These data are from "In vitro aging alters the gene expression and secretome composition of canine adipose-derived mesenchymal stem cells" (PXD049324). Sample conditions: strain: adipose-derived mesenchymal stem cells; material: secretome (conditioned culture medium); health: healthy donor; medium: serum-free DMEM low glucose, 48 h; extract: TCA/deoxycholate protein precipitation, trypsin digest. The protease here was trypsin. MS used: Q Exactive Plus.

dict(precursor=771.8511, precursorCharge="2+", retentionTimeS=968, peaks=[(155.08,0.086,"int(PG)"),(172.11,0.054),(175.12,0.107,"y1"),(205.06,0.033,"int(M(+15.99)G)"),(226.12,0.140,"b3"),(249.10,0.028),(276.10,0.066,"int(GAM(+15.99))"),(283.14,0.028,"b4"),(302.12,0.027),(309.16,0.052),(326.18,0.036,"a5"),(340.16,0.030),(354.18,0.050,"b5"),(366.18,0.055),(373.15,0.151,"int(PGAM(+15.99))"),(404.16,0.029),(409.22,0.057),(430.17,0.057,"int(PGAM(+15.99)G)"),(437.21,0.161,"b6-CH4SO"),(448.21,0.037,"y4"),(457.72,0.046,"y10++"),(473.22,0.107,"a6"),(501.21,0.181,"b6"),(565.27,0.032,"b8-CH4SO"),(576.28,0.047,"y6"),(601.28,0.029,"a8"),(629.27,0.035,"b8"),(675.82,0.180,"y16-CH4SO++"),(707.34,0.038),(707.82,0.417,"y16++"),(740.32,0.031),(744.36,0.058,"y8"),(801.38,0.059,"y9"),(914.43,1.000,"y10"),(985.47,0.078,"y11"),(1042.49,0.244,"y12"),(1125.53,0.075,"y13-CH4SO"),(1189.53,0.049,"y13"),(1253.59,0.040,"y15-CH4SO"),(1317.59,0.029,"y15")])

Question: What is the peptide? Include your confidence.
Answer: GAPGAM(+15.99)GAP(+15.99)GPAGATGDR
Certainty: 0.90

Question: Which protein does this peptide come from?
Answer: Collagen alpha-2(I) chain (COL1A2, O46392), residues 676 to 693.

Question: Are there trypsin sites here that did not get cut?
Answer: No missed sites.